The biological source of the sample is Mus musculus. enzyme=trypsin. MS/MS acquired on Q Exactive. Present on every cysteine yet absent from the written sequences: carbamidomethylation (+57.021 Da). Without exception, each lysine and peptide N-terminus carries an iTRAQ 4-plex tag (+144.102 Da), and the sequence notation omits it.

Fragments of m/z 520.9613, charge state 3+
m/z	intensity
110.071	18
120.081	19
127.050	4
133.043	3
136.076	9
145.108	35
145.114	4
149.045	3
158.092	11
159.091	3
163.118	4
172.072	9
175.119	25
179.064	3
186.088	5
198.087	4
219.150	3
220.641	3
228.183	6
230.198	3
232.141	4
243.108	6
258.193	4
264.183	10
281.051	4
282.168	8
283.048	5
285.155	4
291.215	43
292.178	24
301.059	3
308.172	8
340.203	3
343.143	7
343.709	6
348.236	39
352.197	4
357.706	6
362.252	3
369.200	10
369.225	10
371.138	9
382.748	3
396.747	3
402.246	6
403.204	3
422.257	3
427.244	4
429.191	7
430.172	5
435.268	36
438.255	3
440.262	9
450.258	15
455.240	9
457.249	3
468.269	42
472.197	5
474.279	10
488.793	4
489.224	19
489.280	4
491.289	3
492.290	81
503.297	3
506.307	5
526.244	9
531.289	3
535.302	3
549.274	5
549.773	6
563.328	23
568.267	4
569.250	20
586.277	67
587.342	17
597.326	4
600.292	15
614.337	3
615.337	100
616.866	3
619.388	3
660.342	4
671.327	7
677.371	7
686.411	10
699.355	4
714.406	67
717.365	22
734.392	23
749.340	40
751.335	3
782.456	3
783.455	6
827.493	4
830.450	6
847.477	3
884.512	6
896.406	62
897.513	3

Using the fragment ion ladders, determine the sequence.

Precursor m/z 520.9613, charge 3+, neutral mass 1559.862 Da.

The y ladder begins at 19.018 (water plus a proton) and is read from the C-terminus:
y1 291.215: +272.197 = K(+144.10)
y2 348.236: +57.021 = G
y3 435.268: +87.032 = S
y4 492.290: +57.022 = G
y5 563.328: +71.038 = A
y6 677.371: +114.043 = N
y7 734.392: +57.021 = G
y8 847.477: +113.085 = L/I
Going from the last y ion to the whole peptide (MH+): 713.39 = an unassigned stretch

b series, read from the N-terminus, starting from a proton (1.007):
b1 282.168: +281.161 = H with the terminal +144.10
b2 369.200: +87.032 = S
b3 468.269: +99.069 = V
b4 615.337: +147.068 = F
b5 714.406: +99.069 = V
b6 827.493: +113.087 = L/I
b7 884.512: +57.019 = G

The sequence assigned to this spectrum is HSVFVIGNAGSGK, and its computed mass is 1559.866 Da. Caveat: nothing in these steps tells L from I.

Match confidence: 99%
Ions assigned: 291.215: y1 | 348.236: y2 | 435.268: y3 | 492.290: y4 | 563.328: y5 | 677.371: y6 | 734.392: y7 | 847.477: y8 | 427.244: y12³⁺ | 282.168: b1 | 369.200: b2 | 468.269: b3 | 615.337: b4 | 308.172: b4²⁺ | 714.406: b5 | 357.706: b5²⁺ | 827.493: b6 | 884.512: b7 | 535.302: b9²⁺ | 474.279: y4-H2O | 660.342: y6-NH3 | 717.365: y7-NH3 | 830.450: y8-NH3 | 450.258: b3-H2O | 597.326: b4-H2O | 587.342: a4 | 686.411: a5 | 158.092: internal NA-CO | 172.072: internal GN | 186.088: internal NA | 243.108: internal GNA | 285.155: internal IGN | 110.071: Imm-H | 120.081: Imm-F | 145.108: tag ion